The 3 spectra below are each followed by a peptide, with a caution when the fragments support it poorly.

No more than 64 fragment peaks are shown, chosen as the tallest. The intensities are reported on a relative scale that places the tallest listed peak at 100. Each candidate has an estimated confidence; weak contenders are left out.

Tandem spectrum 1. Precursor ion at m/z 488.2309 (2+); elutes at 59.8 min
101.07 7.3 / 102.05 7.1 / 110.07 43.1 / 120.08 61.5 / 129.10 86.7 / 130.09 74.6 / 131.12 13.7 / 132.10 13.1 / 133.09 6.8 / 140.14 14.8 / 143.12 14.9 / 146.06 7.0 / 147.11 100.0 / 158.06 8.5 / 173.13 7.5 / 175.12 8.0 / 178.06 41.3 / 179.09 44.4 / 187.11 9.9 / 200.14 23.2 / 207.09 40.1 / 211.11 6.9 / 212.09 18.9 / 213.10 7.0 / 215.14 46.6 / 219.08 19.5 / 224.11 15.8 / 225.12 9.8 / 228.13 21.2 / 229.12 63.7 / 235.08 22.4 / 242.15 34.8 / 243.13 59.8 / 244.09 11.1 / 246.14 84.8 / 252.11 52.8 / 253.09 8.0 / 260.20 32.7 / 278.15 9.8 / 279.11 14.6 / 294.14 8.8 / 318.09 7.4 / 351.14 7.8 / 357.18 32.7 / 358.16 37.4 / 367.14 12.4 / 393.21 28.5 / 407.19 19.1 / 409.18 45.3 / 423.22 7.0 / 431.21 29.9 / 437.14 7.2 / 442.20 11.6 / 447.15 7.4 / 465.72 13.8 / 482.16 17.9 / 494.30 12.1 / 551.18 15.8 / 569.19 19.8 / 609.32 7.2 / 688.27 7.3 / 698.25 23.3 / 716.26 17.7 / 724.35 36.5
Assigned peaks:
- y1, 147.11
- y2, 260.20
- y4, 494.30
- y5, 609.32
- y6, 724.35
- y7²⁺, 431.21
- b2, 252.11
- b3, 367.14
- b4, 482.16
- b5, 569.19
- b6, 716.26
- y1-H2O, 129.10
- y1-NH3, 130.09
- b5-H2O, 551.18
- b6-H2O, 698.25
- a2, 224.11
- a6, 688.27
- internal-DDS, 318.09
- immonium H, 110.07
- immonium F, 120.08
Peptide: (+57.02)-GHDDSFLK (medium, 75%); else GH(+57.02)DDSFLK (very low, 10%)
Measured neutral mass: 974.447 Da

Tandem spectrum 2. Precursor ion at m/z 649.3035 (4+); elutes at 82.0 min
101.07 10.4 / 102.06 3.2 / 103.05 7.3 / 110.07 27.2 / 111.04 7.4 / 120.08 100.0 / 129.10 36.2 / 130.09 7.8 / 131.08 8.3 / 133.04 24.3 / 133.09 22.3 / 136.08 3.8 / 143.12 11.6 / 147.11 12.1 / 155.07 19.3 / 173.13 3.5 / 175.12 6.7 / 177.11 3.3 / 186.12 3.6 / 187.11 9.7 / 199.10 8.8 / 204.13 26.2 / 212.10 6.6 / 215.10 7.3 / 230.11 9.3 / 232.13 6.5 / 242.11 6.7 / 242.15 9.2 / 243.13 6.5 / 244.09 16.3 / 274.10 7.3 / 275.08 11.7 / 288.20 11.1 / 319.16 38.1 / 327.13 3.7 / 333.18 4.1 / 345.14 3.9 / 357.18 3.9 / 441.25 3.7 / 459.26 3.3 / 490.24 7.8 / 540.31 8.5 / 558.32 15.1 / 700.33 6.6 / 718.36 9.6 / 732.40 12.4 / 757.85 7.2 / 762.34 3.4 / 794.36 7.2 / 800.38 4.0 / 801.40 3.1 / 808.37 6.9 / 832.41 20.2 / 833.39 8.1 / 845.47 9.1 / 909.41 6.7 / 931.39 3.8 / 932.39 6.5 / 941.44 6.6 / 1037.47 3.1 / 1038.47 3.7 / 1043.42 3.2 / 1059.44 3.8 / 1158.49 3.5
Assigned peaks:
- y1, 147.11
- y2, 204.13
- y3, 319.16
- y7, 931.39
- y8, 1059.44
- y12²⁺, 700.33
- y13²⁺, 757.85
- y14²⁺, 808.37
- b4, 459.26
- b5, 558.32
- b6, 718.36
- b7, 832.41
- b8²⁺, 490.24
- y1-H2O, 129.10
- y1-NH3, 130.09
- y2-H2O, 186.12
- y2-NH3, 187.11
- b4-H2O, 441.25
- b5-H2O, 540.31
- internal-TQ-H2O, 212.10
- internal-TQ, 230.11
- internal-GAL, 242.15
- internal-DGA, 244.09
- internal-TDG, 274.10
- internal-C(+57.02)N, 275.08
- internal-TDGA, 345.14
- internal-DGAL, 357.18
- immonium Q, 101.07
- immonium E, 102.06
- immonium H, 110.07
- immonium F, 120.08
- immonium C(cam), 133.04
Peptide: KTQTVC(+57.02)NFTDGALVQHQEW(+31.99)DGK (medium, 65%)
Measured neutral mass: 2593.185 Da

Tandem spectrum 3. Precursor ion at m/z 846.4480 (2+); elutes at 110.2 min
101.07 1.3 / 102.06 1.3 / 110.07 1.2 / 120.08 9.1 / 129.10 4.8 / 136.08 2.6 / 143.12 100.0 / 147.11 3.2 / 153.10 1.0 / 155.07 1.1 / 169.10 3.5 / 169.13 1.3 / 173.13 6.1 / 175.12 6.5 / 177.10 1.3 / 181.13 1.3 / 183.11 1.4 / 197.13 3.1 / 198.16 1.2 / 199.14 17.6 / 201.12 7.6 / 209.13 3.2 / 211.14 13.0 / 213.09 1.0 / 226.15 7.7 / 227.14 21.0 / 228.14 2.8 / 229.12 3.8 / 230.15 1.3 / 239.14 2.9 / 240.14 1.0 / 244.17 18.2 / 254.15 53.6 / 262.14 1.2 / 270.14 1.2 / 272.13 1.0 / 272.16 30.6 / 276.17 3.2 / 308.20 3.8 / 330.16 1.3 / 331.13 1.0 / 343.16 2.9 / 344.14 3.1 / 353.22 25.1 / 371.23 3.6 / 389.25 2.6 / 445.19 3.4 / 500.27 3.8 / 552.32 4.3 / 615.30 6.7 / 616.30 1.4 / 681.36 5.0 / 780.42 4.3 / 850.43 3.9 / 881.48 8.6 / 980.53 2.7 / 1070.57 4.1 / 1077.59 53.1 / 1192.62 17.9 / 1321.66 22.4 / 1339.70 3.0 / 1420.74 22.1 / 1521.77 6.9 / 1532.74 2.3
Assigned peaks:
- y1, 175.12
- y2, 276.17
- y3, 389.25
- y4, 552.32
- y5, 681.36
- y6, 780.42
- y7, 881.48
- y8, 980.53
- y9, 1077.59
- y10, 1192.62
- y11, 1321.66
- y12, 1420.74
- y13, 1521.77
- b2, 272.16
- b3, 371.23
- b4, 500.27
- b5, 615.30
- b2-H2O, 254.15
- b3-H2O, 353.22
- a1, 143.12
- a2, 244.17
- internal-PV-CO, 169.13
- internal-TV-CO, 173.13
- internal-TV-H2O, 183.11
- internal-PV, 197.13
- internal-TV, 201.12
- internal-DP, 213.09
- internal-VE, 229.12
- internal-TVE, 330.16
- internal-VED, 344.14
- internal-TVED, 445.19
- immonium E, 102.06
- immonium Y, 136.08
Peptide: (+57.02)-LTVEDPVTVEYITR (fairly high, 85%)
Bonds covered: 13 of 13
Measured neutral mass: 1690.881 Da

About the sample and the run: This sample is of Homo sapiens origin. For digestion, trypsin was used. Peptides were fragmented with HCD and the spectra were recorded on Q Exactive.